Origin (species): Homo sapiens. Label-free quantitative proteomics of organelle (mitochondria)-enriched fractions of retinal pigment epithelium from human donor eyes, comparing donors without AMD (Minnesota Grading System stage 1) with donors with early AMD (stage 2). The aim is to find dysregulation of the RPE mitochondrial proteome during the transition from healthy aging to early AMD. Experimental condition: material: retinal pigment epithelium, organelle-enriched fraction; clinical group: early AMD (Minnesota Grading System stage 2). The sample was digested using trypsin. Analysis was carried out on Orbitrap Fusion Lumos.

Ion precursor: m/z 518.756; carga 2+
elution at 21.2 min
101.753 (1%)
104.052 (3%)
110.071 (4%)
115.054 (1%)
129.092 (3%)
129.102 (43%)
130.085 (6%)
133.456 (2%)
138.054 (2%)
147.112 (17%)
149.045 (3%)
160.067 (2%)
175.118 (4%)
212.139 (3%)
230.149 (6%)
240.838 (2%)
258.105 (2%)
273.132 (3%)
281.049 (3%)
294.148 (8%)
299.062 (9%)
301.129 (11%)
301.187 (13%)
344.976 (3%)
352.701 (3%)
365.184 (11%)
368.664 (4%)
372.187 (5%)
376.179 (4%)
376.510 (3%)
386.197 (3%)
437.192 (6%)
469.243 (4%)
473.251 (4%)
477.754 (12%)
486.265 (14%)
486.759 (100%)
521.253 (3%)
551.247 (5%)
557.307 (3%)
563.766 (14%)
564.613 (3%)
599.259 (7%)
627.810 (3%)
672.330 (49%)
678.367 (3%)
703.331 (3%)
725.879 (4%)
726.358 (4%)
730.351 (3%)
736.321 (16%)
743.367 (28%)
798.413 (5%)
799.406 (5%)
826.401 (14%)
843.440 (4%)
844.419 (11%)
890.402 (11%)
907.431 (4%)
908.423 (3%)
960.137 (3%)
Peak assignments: {"imm(M)": 104.052, "y1-H2O": 129.102, "y1-NH3": 130.085, "y1": 147.112, "y2-CH4SO": 230.149, "y2": 294.148, "y3-CH4SO": 301.187, "y3": 365.184, "b7^2": 372.187, "b8-NH3^2": 437.192, "b4-NH3": 469.243, "b4": 486.265, "precursor-CH4SO^2": 486.759, "y5": 551.247, "b5": 557.307, "b6": 672.330, "b7": 743.367, "b8-CH4SO": 826.401, "b8": 890.402}
Leading candidate: RLTDADAM(+15.99)K 99%
Mods: oxidation on M8
Monoisotopic mass: 1035.5019 Da
Share of listed intensity explained: 65%
Bond coverage: 5 of 8
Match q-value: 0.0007